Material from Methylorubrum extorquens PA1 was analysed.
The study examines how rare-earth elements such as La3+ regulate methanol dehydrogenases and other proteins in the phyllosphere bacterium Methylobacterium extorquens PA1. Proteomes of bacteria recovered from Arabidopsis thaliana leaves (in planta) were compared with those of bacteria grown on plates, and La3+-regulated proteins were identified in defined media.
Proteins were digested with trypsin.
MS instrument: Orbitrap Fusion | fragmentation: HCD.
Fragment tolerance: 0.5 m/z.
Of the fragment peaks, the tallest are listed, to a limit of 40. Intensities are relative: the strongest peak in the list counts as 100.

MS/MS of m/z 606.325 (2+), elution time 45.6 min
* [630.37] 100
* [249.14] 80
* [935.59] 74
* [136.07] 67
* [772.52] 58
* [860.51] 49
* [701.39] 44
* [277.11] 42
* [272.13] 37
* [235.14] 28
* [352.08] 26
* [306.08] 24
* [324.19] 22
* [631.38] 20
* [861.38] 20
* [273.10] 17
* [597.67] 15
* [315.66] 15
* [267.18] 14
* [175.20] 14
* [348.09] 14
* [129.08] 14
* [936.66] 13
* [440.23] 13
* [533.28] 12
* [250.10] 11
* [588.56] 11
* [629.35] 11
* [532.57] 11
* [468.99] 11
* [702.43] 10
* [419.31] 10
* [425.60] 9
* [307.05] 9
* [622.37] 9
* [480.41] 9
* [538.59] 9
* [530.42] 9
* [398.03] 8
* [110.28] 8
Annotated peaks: 175.20 -> y1 +R, 533.28 -> y5, 267.18 -> y5^2+, 630.37 -> y6 +P, 315.66 -> y6^2+, 701.39 -> y7 +A, 772.52 -> y8 +A, 935.59 -> y9 +Y, 277.11 -> b2 +YL, 440.23 -> b3 +Y, 249.14 -> a2, 597.67 -> precursor-H2O^2+, 631.38 -> y6 iso1, 702.43 -> y7 iso1, 936.66 -> y9 iso1
ID: YLYAAPAVSTR, very high
Modified residues: none | Molecular formula: C56H86N14O16 | Bond coverage: 6 of 10 | Measured neutral mass: 1210.635 Da | Order not fixed by the main ion series: Y1-L2, A7-T10